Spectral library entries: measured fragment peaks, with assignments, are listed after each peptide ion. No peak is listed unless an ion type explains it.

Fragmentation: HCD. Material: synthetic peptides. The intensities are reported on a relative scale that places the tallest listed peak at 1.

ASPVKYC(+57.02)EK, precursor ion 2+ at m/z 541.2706
Mz:102.054 | intensity:0.022 | annotation:imm E,
Mz:129.102 | intensity:0.351 | annotation:y1-H2O,
Mz:130.087 | intensity:0.094 | annotation:y1-NH3,
Mz:131.081 | intensity:0.068 | annotation:a2,
Mz:136.075 | intensity:0.040 | annotation:imm Y,
Mz:147.113 | intensity:0.136 | annotation:y1,
Mz:159.076 | intensity:0.100 | annotation:b2,
Mz:169.133 | intensity:0.128 | annotation:PV-CO internal,
Mz:197.128 | intensity:0.076 | annotation:PV internal,
Mz:238.117 | intensity:0.026 | annotation:b3-H2O,
Mz:256.128 | intensity:0.017 | annotation:b3,
Mz:258.143 | intensity:0.046 | annotation:y2-H2O,
Mz:276.153 | intensity:0.018 | annotation:y2,
Mz:325.222 | intensity:0.027 | annotation:PVK internal,
Mz:364.173 | intensity:0.037 | annotation:y5^2,
Mz:413.710 | intensity:0.032 | annotation:y6^2,
Mz:436.185 | intensity:0.048 | annotation:y3,
Mz:453.230 | intensity:0.033 | annotation:y7-H2O^2,
Mz:462.236 | intensity:1.000 | annotation:y7^2,
Mz:505.753 | intensity:0.174 | annotation:y8^2,
Mz:532.268 | intensity:0.186 | annotation:parent-H2O^2,
Mz:599.248 | intensity:0.162 | annotation:y4,
Mz:727.345 | intensity:0.274 | annotation:y5,
Mz:777.362 | intensity:0.041 | annotation:PVKYC(+57.02)E internal,
Mz:826.407 | intensity:0.106 | annotation:y6,
Mz:923.467 | intensity:0.217 | annotation:y7
ID confidence: secure

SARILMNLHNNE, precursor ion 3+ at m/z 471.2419
Mz:102.055 | intensity:0.127 | annotation:imm E,
Mz:130.050 | intensity:0.114 | annotation:y1-H2O,
Mz:148.061 | intensity:0.274 | annotation:y1,
Mz:227.176 | intensity:0.061 | annotation:IL internal,
Mz:271.176 | intensity:0.234 | annotation:b5^2,
Mz:336.696 | intensity:0.219 | annotation:b6^2,
Mz:393.717 | intensity:0.071 | annotation:b7^2,
Mz:428.263 | intensity:0.129 | annotation:b4,
Mz:465.567 | intensity:0.361 | annotation:parent-NH3^3,
Mz:496.178 | intensity:0.058 | annotation:y4-NH3,
Mz:513.206 | intensity:0.068 | annotation:y4,
Mz:518.791 | intensity:0.115 | annotation:b9^2,
Mz:541.346 | intensity:0.690 | annotation:b5,
Mz:567.298 | intensity:0.060 | annotation:b10-NH3^2,
Mz:575.812 | intensity:0.233 | annotation:b10^2,
Mz:609.262 | intensity:0.073 | annotation:y5-NH3,
Mz:624.319 | intensity:0.205 | annotation:b11-NH3^2,
Mz:624.816 | intensity:0.297 | annotation:b11-NH3^2 iso1,
Mz:626.284 | intensity:0.112 | annotation:y5,
Mz:632.833 | intensity:1.000 | annotation:b11^2,
Mz:672.387 | intensity:0.189 | annotation:b6,
Mz:722.319 | intensity:0.056 | annotation:y6-H2O,
Mz:723.310 | intensity:0.207 | annotation:y6-NH3,
Mz:740.331 | intensity:0.264 | annotation:y6,
Mz:786.430 | intensity:0.097 | annotation:b7,
Mz:854.347 | intensity:0.086 | annotation:y7-NH3,
Mz:871.366 | intensity:0.057 | annotation:y7
ID confidence: secure

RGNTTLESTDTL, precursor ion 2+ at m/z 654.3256
Mz:132.102 | intensity:0.050 | annotation:y1,
Mz:189.086 | intensity:0.023 | annotation:ST internal,
Mz:215.139 | intensity:0.024 | annotation:y2-H2O,
Mz:217.082 | intensity:0.086 | annotation:ES internal,
Mz:233.150 | intensity:0.342 | annotation:y2,
Mz:286.103 | intensity:0.012 | annotation:STD-H2O internal,
Mz:300.118 | intensity:0.013 | annotation:EST-H2O internal,
Mz:304.114 | intensity:0.038 | annotation:STD internal,
Mz:318.128 | intensity:0.031 | annotation:EST internal,
Mz:330.166 | intensity:0.039 | annotation:y3-H2O,
Mz:348.177 | intensity:0.072 | annotation:y3,
Mz:386.701 | intensity:0.021 | annotation:b7^2,
Mz:405.162 | intensity:0.065 | annotation:STDT internal,
Mz:421.212 | intensity:0.017 | annotation:b8-H2O^2,
Mz:429.221 | intensity:0.035 | annotation:b4,
Mz:430.216 | intensity:0.040 | annotation:b8^2,
Mz:431.214 | intensity:0.040 | annotation:y4-H2O,
Mz:433.157 | intensity:0.018 | annotation:ESTD internal,
Mz:449.226 | intensity:0.042 | annotation:y4,
Mz:471.736 | intensity:0.091 | annotation:b9-H2O^2,
Mz:518.245 | intensity:0.052 | annotation:y5-H2O,
Mz:529.249 | intensity:0.090 | annotation:b10-H2O^2,
Mz:530.267 | intensity:0.062 | annotation:b5,
Mz:536.256 | intensity:0.131 | annotation:y5,
Mz:538.255 | intensity:0.212 | annotation:b10^2,
Mz:579.773 | intensity:0.187 | annotation:b11-H2O^2,
Mz:588.778 | intensity:1.000 | annotation:b11^2,
Mz:643.352 | intensity:0.232 | annotation:b6,
Mz:645.321 | intensity:0.844 | annotation:parent-H2O^2,
Mz:647.288 | intensity:0.037 | annotation:y6-H2O,
Mz:665.300 | intensity:0.081 | annotation:y6,
Mz:772.395 | intensity:0.381 | annotation:b7,
Mz:778.376 | intensity:0.021 | annotation:y7,
Mz:859.427 | intensity:0.153 | annotation:b8,
Mz:879.439 | intensity:0.011 | annotation:y8,
Mz:960.472 | intensity:0.156 | annotation:b9,
Mz:1075.502 | intensity:0.384 | annotation:b10,
Mz:1158.543 | intensity:0.035 | annotation:b11-H2O,
Mz:1176.552 | intensity:0.090 | annotation:b11
ID confidence: secure

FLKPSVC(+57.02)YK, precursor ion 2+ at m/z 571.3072
Mz:120.081 | intensity:0.310 | annotation:imm F,
Mz:129.102 | intensity:1.000 | annotation:y1-H2O,
Mz:130.087 | intensity:0.042 | annotation:y1-NH3,
Mz:133.043 | intensity:0.030 | annotation:imm C(cam),
Mz:136.076 | intensity:0.065 | annotation:imm Y,
Mz:147.113 | intensity:0.066 | annotation:y1,
Mz:157.097 | intensity:0.014 | annotation:PS-CO internal,
Mz:167.081 | intensity:0.022 | annotation:PS-H2O internal,
Mz:185.092 | intensity:0.032 | annotation:PS internal,
Mz:226.155 | intensity:0.023 | annotation:KP internal,
Mz:233.165 | intensity:0.265 | annotation:a2,
Mz:242.186 | intensity:0.071 | annotation:LK internal,
Mz:260.107 | intensity:0.029 | annotation:VC(+57.02) internal,
Mz:261.159 | intensity:0.031 | annotation:b2,
Mz:266.150 | intensity:0.056 | annotation:PSV-H2O internal,
Mz:284.160 | intensity:0.072 | annotation:PSV internal,
Mz:292.165 | intensity:0.015 | annotation:y2-H2O,
Mz:296.106 | intensity:0.060 | annotation:C(+57.02)Y-CO internal,
Mz:310.176 | intensity:0.073 | annotation:y2,
Mz:324.101 | intensity:0.042 | annotation:C(+57.02)Y internal,
Mz:347.138 | intensity:0.026 | annotation:SVC(+57.02) internal,
Mz:377.183 | intensity:0.050 | annotation:y6^2,
Mz:412.257 | intensity:0.015 | annotation:KPSV internal,
Mz:432.719 | intensity:0.029 | annotation:y7-NH3^2,
Mz:441.231 | intensity:0.065 | annotation:y7^2,
Mz:444.191 | intensity:0.123 | annotation:PSVC(+57.02) internal,
Mz:452.197 | intensity:0.017 | annotation:y3-H2O,
Mz:453.181 | intensity:0.019 | annotation:y3-NH3,
Mz:470.207 | intensity:0.240 | annotation:y3,
Mz:569.275 | intensity:0.082 | annotation:y4,
Mz:607.254 | intensity:0.038 | annotation:PSVC(+57.02)Y internal,
Mz:638.296 | intensity:0.016 | annotation:y5-H2O,
Mz:656.306 | intensity:0.104 | annotation:y5,
Mz:735.352 | intensity:0.057 | annotation:y6-H2O,
Mz:753.360 | intensity:0.680 | annotation:y6,
Mz:863.446 | intensity:0.019 | annotation:y7-H2O,
Mz:864.435 | intensity:0.016 | annotation:y7-NH3,
Mz:881.455 | intensity:0.116 | annotation:y7,
Mz:994.546 | intensity:0.014 | annotation:y8
ID confidence: secure